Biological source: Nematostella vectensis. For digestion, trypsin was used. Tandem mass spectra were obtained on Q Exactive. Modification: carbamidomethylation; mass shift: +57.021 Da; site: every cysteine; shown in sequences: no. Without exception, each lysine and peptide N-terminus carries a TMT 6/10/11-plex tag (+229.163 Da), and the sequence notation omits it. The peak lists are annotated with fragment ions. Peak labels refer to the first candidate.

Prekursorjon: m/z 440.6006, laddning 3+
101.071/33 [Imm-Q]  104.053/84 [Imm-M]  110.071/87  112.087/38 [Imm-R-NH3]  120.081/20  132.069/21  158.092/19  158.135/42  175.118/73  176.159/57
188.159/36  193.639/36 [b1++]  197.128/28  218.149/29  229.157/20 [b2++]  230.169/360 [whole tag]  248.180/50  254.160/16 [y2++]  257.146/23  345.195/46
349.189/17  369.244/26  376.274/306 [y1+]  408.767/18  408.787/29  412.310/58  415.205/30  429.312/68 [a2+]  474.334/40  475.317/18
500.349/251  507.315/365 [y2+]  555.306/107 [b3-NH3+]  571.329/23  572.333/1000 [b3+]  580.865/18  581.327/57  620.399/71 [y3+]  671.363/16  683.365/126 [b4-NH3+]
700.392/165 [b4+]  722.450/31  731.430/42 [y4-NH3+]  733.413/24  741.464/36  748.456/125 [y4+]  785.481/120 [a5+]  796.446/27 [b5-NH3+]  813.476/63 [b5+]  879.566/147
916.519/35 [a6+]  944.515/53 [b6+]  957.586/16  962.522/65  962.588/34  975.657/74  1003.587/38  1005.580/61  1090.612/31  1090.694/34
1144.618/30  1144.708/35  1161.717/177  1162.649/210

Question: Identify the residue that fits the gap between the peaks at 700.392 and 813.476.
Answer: The peaks are 113.084 apart, matching leucine or isoleucine (L/I) with residue mass 113.084.

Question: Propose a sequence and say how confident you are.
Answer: RADQIMK (0.99)

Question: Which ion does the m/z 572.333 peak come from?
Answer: Peak at m/z 572.333, assigned b3+: the first 3 residues (RAD), charge 1+.

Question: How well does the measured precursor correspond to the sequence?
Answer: From the calculated m/z, 440.6005, an error of +0.2 ppm follows.

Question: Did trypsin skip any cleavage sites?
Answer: Uncut after R1; total 1.